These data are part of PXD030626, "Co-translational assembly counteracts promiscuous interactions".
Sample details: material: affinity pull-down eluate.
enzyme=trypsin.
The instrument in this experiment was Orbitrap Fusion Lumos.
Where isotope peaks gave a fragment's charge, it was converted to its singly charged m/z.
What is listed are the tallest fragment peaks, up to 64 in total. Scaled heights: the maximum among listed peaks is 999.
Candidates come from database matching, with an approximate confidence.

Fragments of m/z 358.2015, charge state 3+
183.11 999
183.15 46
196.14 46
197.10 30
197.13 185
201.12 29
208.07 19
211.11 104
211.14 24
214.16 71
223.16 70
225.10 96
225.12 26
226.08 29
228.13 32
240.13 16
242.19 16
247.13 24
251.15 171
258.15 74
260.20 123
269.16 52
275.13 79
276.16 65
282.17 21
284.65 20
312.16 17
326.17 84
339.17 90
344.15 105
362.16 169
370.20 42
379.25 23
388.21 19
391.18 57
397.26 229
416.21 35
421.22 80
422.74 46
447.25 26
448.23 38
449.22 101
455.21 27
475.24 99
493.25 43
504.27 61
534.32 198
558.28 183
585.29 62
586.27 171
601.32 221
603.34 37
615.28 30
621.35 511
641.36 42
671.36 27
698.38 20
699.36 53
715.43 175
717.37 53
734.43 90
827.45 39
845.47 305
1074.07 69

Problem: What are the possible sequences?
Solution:
1. (-17.03)-QVQISHHLK [firm]

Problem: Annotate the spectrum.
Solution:
| m/z | ion |
|---|---|
| 260.20 | y2 |
| 397.26 | y3 |
| 534.32 | y4 |
| 621.35 | y5 |
| 734.43 | y6 |
| 211.11 | b2 |
| 339.17 | b3 |
| 242.19 | y2-18 |
| 379.25 | y3-18 |
| 603.34 | y5-18 |
| 845.47 | y7-17 |
| 422.74 | y7-18^2 |
| 183.11 | a2 |
| 197.10 | SH-28 internal |
| 201.12 | IS internal |
| 223.16 | HL-28 internal |
| 225.10 | SH internal |
| 228.13 | VQ internal |
| 247.13 | HH-28 internal |
| 251.15 | HL internal |
| 275.13 | HH internal |
| 344.15 | SHH-18 internal |
| 362.16 | SHH internal |
| 388.21 | HHL internal |
| 475.24 | ISHH internal |

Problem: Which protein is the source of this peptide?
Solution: Nucleoporin NUP49/NSP49 (NUP49, Q02199), residues 287 to 295.

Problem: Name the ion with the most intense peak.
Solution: Peak m/z 183.11 -> a2: the first 2 residues (QV), charge 1+, minus CO.